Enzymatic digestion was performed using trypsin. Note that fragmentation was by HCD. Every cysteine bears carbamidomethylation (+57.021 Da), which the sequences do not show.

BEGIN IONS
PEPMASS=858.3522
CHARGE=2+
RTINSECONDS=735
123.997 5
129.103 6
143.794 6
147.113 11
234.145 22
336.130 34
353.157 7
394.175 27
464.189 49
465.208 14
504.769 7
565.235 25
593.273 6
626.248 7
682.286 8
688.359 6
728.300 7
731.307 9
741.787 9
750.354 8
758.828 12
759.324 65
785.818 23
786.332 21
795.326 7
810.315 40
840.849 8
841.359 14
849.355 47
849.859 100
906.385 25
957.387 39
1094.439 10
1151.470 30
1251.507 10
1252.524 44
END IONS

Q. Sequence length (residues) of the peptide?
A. 15 residues in total.

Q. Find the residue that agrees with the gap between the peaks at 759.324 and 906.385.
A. Between the peaks lies a gap of 147.061, matching phenylalanine (F), for which the residue mass is 147.068.

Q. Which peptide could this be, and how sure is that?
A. (-17.03)-QSHQTGHFGCQACSK, 0.99

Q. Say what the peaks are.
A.
y1+	147.11
y2+	234.15
y3+	394.18
y4+	465.21
y5+	593.27
y7+	810.32
y8+	957.39
y9+	1094.44
y10+	1151.47
y11+	1252.52
b3+	336.13
b4+	464.19
b5+	565.24
b7+	759.32
b8+	906.39
b11+	1251.51
b11++	626.25
b13++	741.79
y1-H2O+	129.10
y12-NH3++	682.29
precursor-H2O++	849.36
internal-SHQ	353.16

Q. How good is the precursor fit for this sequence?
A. The theoretical value, m/z 858.3543, yields a relative error of -2.4 ppm.

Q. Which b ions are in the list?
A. b3, b4, b5, b7, b8, b11 and b13.

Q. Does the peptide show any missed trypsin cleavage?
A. No site was missed.

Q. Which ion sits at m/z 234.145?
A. At m/z 234.145: y2+, corresponding to the last 2 residues (SK), charge 1+.